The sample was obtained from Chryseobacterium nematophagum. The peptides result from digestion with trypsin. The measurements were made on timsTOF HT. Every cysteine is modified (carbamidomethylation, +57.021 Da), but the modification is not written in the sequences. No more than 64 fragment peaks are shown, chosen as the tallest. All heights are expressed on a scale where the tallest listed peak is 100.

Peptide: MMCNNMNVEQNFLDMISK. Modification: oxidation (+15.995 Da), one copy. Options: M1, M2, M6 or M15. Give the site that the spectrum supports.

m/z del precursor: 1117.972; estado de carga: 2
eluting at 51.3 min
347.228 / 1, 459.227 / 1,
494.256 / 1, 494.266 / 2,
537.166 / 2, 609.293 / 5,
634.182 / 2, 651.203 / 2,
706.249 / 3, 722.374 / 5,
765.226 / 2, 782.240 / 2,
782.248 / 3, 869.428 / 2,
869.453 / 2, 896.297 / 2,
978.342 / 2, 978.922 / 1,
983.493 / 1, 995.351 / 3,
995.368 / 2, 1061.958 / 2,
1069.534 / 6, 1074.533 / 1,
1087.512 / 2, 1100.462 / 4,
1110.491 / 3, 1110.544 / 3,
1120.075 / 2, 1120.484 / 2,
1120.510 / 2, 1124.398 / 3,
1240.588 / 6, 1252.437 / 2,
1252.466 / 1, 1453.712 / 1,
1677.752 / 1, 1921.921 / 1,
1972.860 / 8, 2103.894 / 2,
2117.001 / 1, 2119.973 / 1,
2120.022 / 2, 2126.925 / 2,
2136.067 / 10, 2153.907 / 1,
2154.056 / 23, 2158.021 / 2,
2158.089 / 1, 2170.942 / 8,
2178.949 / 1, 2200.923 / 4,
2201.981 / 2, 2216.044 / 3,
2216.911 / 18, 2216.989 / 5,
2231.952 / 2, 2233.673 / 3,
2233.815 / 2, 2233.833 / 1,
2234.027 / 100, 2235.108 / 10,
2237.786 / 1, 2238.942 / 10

Ion(s) y5 at 609.293, y6 at 722.374 and y10 at 1240.588: match for M15, no match for M6. The assignment to M15 agrees with y6 at 722.374, y10 at 1240.588 and y16 at 1972.860, while the assignment to M2 does not. Take y6 at 722.374, y10 at 1240.588 and y16 at 1972.860: this evidence fits M15 and not M1. The modification is assigned to M15: MMCNNMNVEQNFLDM[+15.9949]ISK.

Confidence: high
What each peak is: y3 (347.228); y4 (494.266); b4 (537.166); y5 (609.293); b5-NH3 (634.182); b5 (651.203); y6 (722.374); b6-NH3 (765.226); b6 (782.248); y7 (869.453); b7 (896.297); b8-NH3 (978.342); y8 (983.493); b8 (995.351); b9 (1124.398); y10 (1240.588); b10 (1252.466); y12 (1453.712); y16 (1972.860); y17 (2103.894)